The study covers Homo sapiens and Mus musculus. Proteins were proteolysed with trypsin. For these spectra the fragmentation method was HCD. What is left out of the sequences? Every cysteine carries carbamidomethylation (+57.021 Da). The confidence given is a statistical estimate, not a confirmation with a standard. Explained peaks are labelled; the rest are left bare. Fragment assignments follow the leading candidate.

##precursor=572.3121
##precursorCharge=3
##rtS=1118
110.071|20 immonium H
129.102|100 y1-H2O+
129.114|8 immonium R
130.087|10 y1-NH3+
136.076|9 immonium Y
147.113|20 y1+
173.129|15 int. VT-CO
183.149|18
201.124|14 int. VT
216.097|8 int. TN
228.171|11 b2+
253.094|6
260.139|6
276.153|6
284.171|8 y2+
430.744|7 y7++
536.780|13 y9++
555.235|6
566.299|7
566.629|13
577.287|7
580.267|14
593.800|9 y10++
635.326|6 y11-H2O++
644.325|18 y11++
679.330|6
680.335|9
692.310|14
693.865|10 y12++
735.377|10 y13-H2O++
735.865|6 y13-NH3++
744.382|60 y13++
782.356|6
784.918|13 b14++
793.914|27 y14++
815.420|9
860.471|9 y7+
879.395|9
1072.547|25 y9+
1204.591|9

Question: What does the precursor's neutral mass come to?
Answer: In daltons, 1713.914, from (m/z − 1.00728) × 3.

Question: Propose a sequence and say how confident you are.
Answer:
1) KVTVTNPDTGRYVHK	0.99

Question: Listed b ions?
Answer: b2 and b14.

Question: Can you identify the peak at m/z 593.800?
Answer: It is y10++ at m/z 593.800: the last 10 residues (NPDTGRYVHK), charge 2+.